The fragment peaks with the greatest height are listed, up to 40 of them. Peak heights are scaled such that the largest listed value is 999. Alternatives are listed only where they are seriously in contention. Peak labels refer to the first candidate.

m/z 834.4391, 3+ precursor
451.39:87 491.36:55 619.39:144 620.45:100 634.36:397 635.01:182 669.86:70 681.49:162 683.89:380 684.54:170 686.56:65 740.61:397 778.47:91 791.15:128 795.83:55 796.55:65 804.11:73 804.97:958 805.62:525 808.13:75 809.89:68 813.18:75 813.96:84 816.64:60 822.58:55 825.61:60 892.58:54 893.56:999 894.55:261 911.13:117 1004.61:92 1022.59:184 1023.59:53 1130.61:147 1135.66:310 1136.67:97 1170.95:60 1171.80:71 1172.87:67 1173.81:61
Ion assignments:
451.39 → y1
681.49 → y3
796.55 → y4
893.56 → y5
1022.59 → y6
1135.66 → y7
686.56 → y9²⁺
491.36 → b2
619.39 → b3
1130.61 → b8
634.36 → b9²⁺
683.89 → b10²⁺
740.61 → b11²⁺
804.97 → b12²⁺
911.13 → b14²⁺
778.47 → y4-H2O
1004.61 → y6-H2O
894.55 → y5 iso1
1023.59 → y6 iso1
1136.67 → y7 iso1
Call: (tmtpro)-GEQPDGLEHVLEPDTEK(tmtpro) [firm, 99%]
PTMs: a TMTpro tag on the N-terminus and a TMTpro tag on K17; Chemical formula: C96[13C]14H175N23[15N]4O38; Calculated monoisotopic mass: 2500.2942 Da; Precursor mass error: +0.5 ppm; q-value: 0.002; Protein match: Pro-opiomelanocortin (Pomc, A6HAG4); Organism: Rattus norvegicus; Stretches of unproven order: G1-E2, P4-E8, T15-E16

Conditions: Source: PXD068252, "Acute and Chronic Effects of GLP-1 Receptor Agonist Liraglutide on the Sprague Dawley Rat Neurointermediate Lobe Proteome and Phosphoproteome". Sample origin: Rattus norvegicus. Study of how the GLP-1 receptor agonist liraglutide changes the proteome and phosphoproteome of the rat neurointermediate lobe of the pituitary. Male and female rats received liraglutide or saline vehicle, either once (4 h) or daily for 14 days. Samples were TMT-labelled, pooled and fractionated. The sample: material: neurointermediate lobe of pituitary; strain: Sprague Dawley; fraction: 10. Peptides were produced with trypsin as the protease. How were the spectra acquired? On Orbitrap Fusion Lumos, using CID. Expect fragment mass errors of up to 0.5 m/z.